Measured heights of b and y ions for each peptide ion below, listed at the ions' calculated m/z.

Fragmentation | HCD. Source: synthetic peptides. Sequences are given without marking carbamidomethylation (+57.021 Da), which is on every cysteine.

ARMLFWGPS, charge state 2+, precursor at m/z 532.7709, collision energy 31
-----
> 862.439		0.99 b(7)
> 805.418		0.42 b(6)
> 619.338		0.33 b(5)
> 593.272		0.02 y(5)
> 480.250		0.01 b(8)++
> 472.270		0.13 b(4)
> 446.203		0.04 y(4)
> 431.723		0.03 b(7)++
> 359.186		0.03 b(3)
> 260.124		0.33 y(3)
> 228.146		0.04 b(2)
> 203.103		1.00 y(2)
> 106.050		0.01 y(1)
-----

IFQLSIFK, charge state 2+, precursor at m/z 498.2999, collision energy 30
-----
> 882.508		0.87 y(7)
> 735.440		1.00 y(6)
> 607.381		0.48 y(5)
> 589.334		0.04 b(5)
> 494.297		0.25 y(4)
> 441.758		0.10 y(7)++
> 407.265		0.07 y(3)
> 389.218		0.14 b(3)
> 368.224		0.01 y(6)++
> 294.181		0.22 y(2)
> 261.160		0.25 b(2)
> 147.113		0.07 y(1)
-----

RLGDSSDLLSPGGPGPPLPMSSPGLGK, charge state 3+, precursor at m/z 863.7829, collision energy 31
-----
> 1716.891		0.04 b(18)
> 1632.841		0.01 y(18)
> 1545.809		0.08 y(17)
> 1448.757		0.04 y(16)
> 1409.702		0.22 b(15)
> 1391.735		0.03 y(15)
> 1334.714		0.11 y(14)
> 1255.628		0.37 b(13)
> 1237.661		0.10 y(13)
> 1198.606		0.10 b(12)
> 1180.639		0.32 y(12)
> 1083.587		0.24 y(11)
> 1044.532		0.67 b(10)
> 987.522		0.02 y(21)++
> 986.534		0.05 y(10)
> 957.500		0.35 b(9)
> 873.466		0.68 y(19)++
> 873.450		0.68 y(9)
> 858.949		0.02 b(18)++
> 844.416		0.27 b(8)
> 816.924		0.13 y(18)++
> 802.407		0.03 b(17)++
> 776.397		0.04 y(8)
> 773.408		0.63 y(17)++
> 753.881		0.04 b(16)++
> 731.332		0.28 b(7)
> 724.882		0.02 y(16)++
> 705.355		0.05 b(15)++
> 696.371		0.36 y(15)++
> 667.860		0.45 y(14)++
> 645.357		0.19 y(7)
> 628.318		0.02 b(13)++
> 619.334		0.06 y(13)++
> 616.305		0.02 b(6)
> 599.807		0.02 b(12)++
> 590.823		1.00 y(12)++
> 571.296		0.01 b(11)++
> 558.325		0.11 y(6)
> 542.297		0.02 y(11)++
> 529.273		0.02 b(5)
> 522.770		0.06 b(10)++
> 493.771		0.01 y(10)++
> 479.254		0.03 b(9)++
> 471.293		0.48 y(5)
> 442.241		0.14 b(4)
> 437.229		0.15 y(9)++
> 422.712		0.04 b(8)++
> 374.240		0.03 y(4)
> 366.170		0.22 b(7)++
> 327.214		0.01 b(3)
> 317.218		0.04 y(3)
> 270.192		0.01 b(2)
> 204.134		0.20 y(2)
> 147.113		0.05 y(1)
-----